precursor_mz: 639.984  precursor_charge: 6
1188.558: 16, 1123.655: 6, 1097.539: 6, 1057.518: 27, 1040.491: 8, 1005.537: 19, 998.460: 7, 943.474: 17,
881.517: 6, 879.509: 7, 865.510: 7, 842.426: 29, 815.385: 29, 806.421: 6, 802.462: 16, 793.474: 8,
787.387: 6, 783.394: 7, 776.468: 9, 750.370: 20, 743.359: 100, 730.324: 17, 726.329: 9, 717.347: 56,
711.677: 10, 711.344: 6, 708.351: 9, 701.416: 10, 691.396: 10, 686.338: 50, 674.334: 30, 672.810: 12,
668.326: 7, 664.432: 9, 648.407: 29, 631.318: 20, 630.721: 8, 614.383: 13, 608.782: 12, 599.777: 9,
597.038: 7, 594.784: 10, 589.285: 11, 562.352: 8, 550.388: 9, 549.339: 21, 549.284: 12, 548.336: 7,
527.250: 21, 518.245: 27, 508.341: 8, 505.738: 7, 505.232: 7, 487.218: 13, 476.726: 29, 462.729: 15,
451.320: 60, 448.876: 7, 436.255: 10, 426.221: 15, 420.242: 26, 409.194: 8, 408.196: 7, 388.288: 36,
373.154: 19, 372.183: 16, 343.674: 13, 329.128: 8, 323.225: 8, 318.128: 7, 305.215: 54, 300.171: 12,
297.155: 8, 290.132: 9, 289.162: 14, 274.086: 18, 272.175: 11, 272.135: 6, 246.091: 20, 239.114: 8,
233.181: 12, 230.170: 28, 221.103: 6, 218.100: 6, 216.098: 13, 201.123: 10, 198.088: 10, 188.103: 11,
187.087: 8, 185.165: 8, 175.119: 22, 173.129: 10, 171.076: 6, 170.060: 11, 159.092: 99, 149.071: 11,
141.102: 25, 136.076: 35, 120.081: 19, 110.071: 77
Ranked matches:
#1 [+304.2071]-DEHEHTYQDK[+304.2071]EEVVLWMNTVGPYHNR [secure, 99%]
Chemical formula: C157[13C]14H254N42[15N]4O52S
Monoisotopic mass: 3833.8717 Da
Intensity explained: 67%
Backbone bonds with an ion: 23 of 25
Neutral mass: 3833.860 Da
Termini: one end was not made by the enzyme
Residues the ladder does not order: L15-W16, G21-P22
What each peak is: 175.119 [y1+], 289.162 [y2+], 426.221 [y3+], 589.285 [y4+], 743.359 [y6+], 372.183 [y6++], 842.426 [y7+], 943.474 [y8+], 1057.518 [y9+], 1188.558 [y10+], 594.784 [y10++], 420.242 [b1+], 549.284 [b2+], 686.338 [b3+], 343.674 [b3++], 815.385 [b4+], 408.196 [b4++], 476.726 [b5++], 527.250 [b6++], 608.782 [b7++], 672.810 [b8++], 448.876 [b8+++], 730.324 [b9++], 487.218 [b9+++], 631.318 [b10+++], 674.334 [b11+++], 717.347 [b12+++], 750.370 [b13+++], 783.394 [b14+++], 272.135 [y2-NH3+], 409.194 [y3-NH3+], 726.329 [y6-NH3+], 1040.491 [y9-NH3+], 668.326 [b3-H2O+], 518.245 [b6-H2O++], 599.777 [b7-H2O++], 787.387 [a4+], 173.129 [internal-TV-CO], 188.103 [internal-NT-CO], 198.088 [internal-NT-H2O], 201.123 [internal-TV], 216.098 [internal-NT], 221.103 [internal-HT-H2O], 239.114 [internal-HT], 246.091 [internal-MN], 272.175 [internal-LW-CO], 290.132 [internal-WM-CO], 300.171 [internal-LW], 318.128 [internal-WM], 548.336 [internal-DK[+304.2071]], 562.352 [internal-K[+304.2071]E], 691.396 [internal-K[+304.2071]EE], 806.421 [internal-DK[+304.2071]EE], 110.071 [H immonium], 136.076 [Y immonium], 159.092 [W immonium], 305.215 [intact tag]

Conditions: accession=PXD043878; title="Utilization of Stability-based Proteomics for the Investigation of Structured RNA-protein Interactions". Species of origin: Homo sapiens. LNCaP nuclear lysates treated with RNA ligands; SPROX, TPP or triple helix pulldown; iFASP digestion, TMT 16-plex labelling, offline C18 cleanup; LC-MS/MS on Orbitrap Exploris 480. Sample details: strain: LNCaP; material: nuclear lysate. Protein digestion was performed with trypsin. Note that the data were acquired on Orbitrap Exploris 480 with HCD fragmentation.